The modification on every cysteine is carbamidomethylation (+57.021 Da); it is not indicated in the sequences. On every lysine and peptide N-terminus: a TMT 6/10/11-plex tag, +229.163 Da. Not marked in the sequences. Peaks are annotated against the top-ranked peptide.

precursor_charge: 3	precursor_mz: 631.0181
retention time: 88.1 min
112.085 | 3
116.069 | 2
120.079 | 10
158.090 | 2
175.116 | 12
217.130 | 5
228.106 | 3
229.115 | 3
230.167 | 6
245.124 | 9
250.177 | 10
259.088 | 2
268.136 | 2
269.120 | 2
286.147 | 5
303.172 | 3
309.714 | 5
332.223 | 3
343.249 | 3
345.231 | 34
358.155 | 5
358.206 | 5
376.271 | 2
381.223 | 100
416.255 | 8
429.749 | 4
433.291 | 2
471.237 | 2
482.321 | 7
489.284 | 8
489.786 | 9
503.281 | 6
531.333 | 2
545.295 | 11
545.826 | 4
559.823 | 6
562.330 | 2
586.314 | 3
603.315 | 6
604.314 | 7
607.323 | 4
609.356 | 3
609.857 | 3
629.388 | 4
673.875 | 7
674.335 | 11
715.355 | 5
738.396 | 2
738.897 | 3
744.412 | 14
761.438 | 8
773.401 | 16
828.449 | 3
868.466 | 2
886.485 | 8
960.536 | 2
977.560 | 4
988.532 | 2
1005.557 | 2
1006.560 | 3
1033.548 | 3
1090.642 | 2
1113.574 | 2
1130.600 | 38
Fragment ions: 112.085 -> imm(R-NH3); 120.079 -> imm(F); 158.090 -> y1-NH3; 175.116 -> y1; 217.130 -> PF-CO internal; 229.115 -> VE internal; 230.167 -> tag ion; 245.124 -> PF internal; 250.177 -> b2++; 259.088 -> EE internal; 286.147 -> y2-NH3; 303.172 -> y2; 343.249 -> b1; 358.155 -> VEE internal; 358.206 -> PFI internal; 381.223 -> b4++; 416.255 -> y3; 429.749 -> b5++; 471.237 -> IVEE internal; 482.321 -> b2-NH3; 503.281 -> b6++; 545.295 -> y4; 559.823 -> b7++; 586.314 -> PFIVE internal; 609.356 -> b8++; 609.857 -> b8++ isotope; 629.388 -> b3-NH3; 673.875 -> b9++; 674.335 -> y5; 715.355 -> PFIVEE internal; 738.396 -> b10++; 738.897 -> b10++ isotope; 744.412 -> b4-NH3; 761.438 -> b4; 773.401 -> y6; 886.485 -> y7; 977.560 -> a6; 988.532 -> b6-NH3; 1005.557 -> b6; 1006.560 -> b6 isotope; 1033.548 -> y8; 1113.574 -> y9-NH3; 1130.600 -> y9
Suggested sequence: IRFDPFIVEEIQR (0.99)
Monoisotopic mass: 1890.0566 Da; Precursor mass error: -12.8 ppm; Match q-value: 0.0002; Protein match: Sorting nexin-14 (Snx14, Q8BHY8); Organism: Mus musculus

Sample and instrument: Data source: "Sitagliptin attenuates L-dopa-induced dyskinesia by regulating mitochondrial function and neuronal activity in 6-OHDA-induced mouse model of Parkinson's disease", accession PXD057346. The sample originates from Mus musculus. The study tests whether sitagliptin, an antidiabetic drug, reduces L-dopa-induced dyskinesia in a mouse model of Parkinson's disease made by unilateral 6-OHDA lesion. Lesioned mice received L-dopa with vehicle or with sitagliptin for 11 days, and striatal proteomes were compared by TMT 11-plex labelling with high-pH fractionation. Striatal proteins digested on S-Trap with trypsin/LysC, TMT 11-plex labelled, pooled, high-pH reversed-phase fractionated into 24 fractions; nanoLC on C18 with Orbitrap Exploris 240 plus FAIMS Pro (CV -45/-60), HCD MS/MS. Sample details: run type: fraction series; material: striatum; mixed conditions: vehicle + L-dopa and sitagliptin + L-dopa; fraction: fraction 11. Peptides were generated by digestion with trypsin. Instrument and fragmentation method: Orbitrap Exploris 240, HCD.